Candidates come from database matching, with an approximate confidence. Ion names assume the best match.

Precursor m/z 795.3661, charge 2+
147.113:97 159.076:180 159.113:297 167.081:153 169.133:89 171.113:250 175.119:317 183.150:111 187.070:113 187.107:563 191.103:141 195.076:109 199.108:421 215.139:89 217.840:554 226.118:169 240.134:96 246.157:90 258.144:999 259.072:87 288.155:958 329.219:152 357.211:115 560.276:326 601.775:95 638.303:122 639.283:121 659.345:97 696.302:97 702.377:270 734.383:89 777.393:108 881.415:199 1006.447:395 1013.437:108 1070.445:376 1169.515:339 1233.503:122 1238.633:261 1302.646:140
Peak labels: y(1) at 147.113, y(9) at 1013.437, y(10) at 1070.445, y(11) at 1233.503, b(2) at 187.107, b(3) at 258.144, b(4) at 357.211, y(11)-CH4SO at 1169.515, b(3)-H2O at 240.134, a(2) at 159.113, a(4) at 329.219
Proposed sequence: SVAVYGGGSM(+15.99)W(+3.99)EQAK 0.35

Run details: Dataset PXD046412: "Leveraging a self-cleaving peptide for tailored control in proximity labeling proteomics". Organism: Homo sapiens. Experimental condition: material: cells; extract: streptavidin pull-down of biotinylated proteins. Proteins were proteolysed with trypsin. The measurements were made on Q Exactive HF. Fragment peaks have been charge-reduced to 1+ wherever their charge could be determined.